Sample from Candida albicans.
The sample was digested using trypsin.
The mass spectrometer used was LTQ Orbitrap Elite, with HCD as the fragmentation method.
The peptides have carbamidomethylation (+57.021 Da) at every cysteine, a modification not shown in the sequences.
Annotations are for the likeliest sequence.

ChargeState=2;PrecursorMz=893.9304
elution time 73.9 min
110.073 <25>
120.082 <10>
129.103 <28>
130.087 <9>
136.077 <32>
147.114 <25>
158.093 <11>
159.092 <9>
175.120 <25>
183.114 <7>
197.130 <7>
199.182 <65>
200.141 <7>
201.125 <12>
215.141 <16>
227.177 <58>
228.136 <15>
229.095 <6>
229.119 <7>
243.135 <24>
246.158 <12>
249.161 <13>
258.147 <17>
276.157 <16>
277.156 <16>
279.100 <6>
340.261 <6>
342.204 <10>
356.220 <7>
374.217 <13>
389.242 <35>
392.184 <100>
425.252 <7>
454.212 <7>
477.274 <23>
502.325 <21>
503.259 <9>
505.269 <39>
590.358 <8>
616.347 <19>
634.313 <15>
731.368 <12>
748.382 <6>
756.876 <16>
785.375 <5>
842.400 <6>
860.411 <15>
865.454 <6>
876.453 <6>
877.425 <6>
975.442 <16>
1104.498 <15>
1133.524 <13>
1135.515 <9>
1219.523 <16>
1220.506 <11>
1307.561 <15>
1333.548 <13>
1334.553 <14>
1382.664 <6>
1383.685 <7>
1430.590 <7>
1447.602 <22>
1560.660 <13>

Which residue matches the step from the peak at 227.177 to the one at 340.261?
The gap is 113.084, which matches leucine or isoleucine (L/I), residue mass 113.084.

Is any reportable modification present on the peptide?
Negative.

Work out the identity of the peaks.
a2 = 199.18, b2 = 227.18, y1 = 175.12, y12 = 1447.60, y5 = 616.35, y8 = 975.44, y10 = 1219.52, y7 = 860.41, y9 = 1104.50, y11 iso1 = 1334.55, y11 = 1333.55, y13 = 1560.66, y3 = 374.22, y6 = 731.37, y2 = 246.16, y1-17 = 158.09, y4 = 503.26, y12-17 = 1430.59, y7-18 = 842.40, b3 = 340.26

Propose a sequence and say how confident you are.
LIINNDEDEDLEQAR
Est. probability: 0.99